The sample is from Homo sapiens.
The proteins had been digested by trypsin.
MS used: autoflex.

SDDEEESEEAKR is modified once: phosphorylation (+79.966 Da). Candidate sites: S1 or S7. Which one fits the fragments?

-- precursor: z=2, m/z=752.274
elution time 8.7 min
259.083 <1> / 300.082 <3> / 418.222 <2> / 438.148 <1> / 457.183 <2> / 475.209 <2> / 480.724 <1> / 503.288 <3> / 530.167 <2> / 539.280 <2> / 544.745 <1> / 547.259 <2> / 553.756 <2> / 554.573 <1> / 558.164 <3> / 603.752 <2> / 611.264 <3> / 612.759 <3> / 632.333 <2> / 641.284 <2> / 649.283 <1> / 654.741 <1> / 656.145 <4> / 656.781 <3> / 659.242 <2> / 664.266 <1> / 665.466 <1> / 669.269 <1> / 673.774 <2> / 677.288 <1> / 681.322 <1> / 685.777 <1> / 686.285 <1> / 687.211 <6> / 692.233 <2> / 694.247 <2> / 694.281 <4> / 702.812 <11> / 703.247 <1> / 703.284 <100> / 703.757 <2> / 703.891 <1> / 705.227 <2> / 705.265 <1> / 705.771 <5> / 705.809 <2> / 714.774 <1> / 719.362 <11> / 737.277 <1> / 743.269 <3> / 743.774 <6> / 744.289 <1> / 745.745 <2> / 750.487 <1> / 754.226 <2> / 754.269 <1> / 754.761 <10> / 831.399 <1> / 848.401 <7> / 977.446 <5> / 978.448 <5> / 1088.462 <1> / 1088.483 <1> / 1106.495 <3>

Checked against y6 at 719.362, y7 at 848.401 and y8 at 977.446: S1 fits, no fit for S7. The site turns out to be S1: S(ph)DDEEESEEAKR.

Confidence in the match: near certain
Fragment assignments:
- y4, 503.288
- y5, 632.333
- y6, 719.362
- y7, 848.401
- y8, 977.446
- y9, 1106.495
- y9²⁺, 553.756
- y10²⁺, 611.264
- b5, 656.145
- y7-NH3, 831.399
- y8-NH3²⁺, 480.724
- y9-H2O, 1088.483
- y9-H2O²⁺, 544.745
- b3-H3PO4, 300.082
- b5-H3PO4, 558.164
- b6-H3PO4, 687.211
- parent-H3PO4²⁺, 703.284
- parent-H2O²⁺, 743.269
- parent-NH3²⁺, 743.774
- y8 iso1, 978.448